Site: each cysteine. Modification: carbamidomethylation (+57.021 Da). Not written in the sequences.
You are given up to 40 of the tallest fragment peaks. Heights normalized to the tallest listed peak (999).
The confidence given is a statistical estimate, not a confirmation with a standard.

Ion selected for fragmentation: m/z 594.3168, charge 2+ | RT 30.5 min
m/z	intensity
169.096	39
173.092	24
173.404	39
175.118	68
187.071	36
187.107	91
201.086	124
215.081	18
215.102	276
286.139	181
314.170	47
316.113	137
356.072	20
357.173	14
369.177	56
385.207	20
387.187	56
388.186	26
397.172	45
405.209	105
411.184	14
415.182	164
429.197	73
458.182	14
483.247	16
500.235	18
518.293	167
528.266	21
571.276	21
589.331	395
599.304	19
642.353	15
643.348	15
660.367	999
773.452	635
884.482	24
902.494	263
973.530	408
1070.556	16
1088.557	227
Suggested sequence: VDAQ[Deamidated]IAALTER (0.99)
PTMs: deamidation on Q4
Chemical formula: C50H86N14O19
Precursor error: -0.3 ppm
Matched intensity: 94%
Bond coverage: 9 of 10
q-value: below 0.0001
Protein match: Chromosome partition protein Smc (smc2, A0A0D8FWG2)
Taxon: Ferrimicrobium acidiphilum
Neutral mass: 1186.619 Da
Order taken from the database: T9-E10
Fragment matches: 175.118 (y1), 405.209 (y3), 518.293 (y4), 589.331 (y5), 660.367 (y6), 773.452 (y7), 902.494 (y8), 973.530 (y9), 1088.557 (y10), 215.102 (b2), 286.139 (b3), 415.182 (b4), 528.266 (b5), 599.304 (b6), 388.186 (y3-NH3), 642.353 (y6-H2O), 1070.556 (y10-H2O), 397.172 (b4-H2O), 187.107 (a2), 387.187 (a4), 173.092 (int AQ[Deamidated]-CO), 187.071 (int DA), 201.086 (int AQ[Deamidated]), 314.170 (int AQ[Deamidated]I), 316.113 (int DAQ[Deamidated]), 385.207 (int AQ[Deamidated]IA), 429.197 (int DAQ[Deamidated]I)

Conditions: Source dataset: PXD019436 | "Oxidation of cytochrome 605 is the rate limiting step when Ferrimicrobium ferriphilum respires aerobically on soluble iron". Derived from Ferrimicrobium acidiphilum DSM 19497. Recorded for this sample: strain: DSM 19497; material: cells. Peptides were generated by digestion with trypsin. Setup: Orbitrap Fusion, HCD.